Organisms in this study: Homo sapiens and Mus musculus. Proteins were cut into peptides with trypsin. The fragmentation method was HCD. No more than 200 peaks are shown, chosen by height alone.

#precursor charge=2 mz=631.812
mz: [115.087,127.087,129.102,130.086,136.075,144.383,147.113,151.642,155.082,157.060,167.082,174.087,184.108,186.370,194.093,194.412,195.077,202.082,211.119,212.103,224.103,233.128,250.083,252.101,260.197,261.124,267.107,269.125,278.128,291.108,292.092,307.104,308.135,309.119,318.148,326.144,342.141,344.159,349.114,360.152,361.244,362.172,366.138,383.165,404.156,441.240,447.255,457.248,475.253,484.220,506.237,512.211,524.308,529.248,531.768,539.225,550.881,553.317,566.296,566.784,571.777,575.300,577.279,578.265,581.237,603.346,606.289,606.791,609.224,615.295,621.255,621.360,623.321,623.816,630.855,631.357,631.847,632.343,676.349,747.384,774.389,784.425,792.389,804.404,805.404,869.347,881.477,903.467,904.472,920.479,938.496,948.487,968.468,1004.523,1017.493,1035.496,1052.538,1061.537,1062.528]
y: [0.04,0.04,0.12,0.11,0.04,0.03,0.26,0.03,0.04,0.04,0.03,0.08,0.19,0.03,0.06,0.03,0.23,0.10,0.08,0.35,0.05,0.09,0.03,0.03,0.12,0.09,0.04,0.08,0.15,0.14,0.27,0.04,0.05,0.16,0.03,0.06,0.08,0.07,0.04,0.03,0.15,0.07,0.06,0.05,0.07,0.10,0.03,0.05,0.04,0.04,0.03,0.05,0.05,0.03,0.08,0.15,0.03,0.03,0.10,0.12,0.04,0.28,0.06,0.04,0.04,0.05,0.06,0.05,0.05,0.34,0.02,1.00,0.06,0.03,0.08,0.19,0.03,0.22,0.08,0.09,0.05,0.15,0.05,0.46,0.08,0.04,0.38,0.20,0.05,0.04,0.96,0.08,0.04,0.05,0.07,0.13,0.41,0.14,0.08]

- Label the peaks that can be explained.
    278.128 y2
  506.237 y4
  577.279 y5
  676.349 y6
  747.384 y7
  804.404 y8
  903.467 y9
  1004.523 y10
  1061.537 y11
  202.082 b2
  360.152 b4
  342.141 b4-H2O
  968.468 b11-NH3
  174.087 a2
  805.404 y8 isotope
  904.472 y9 isotope

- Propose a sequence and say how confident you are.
    NSGTVGAVALDCR - 99%

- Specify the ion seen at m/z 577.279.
  m/z 577.279 is y5: the last 5 residues (ALDCR), charge 1+.

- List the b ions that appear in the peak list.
  b2 and b4.

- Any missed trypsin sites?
  No missed sites.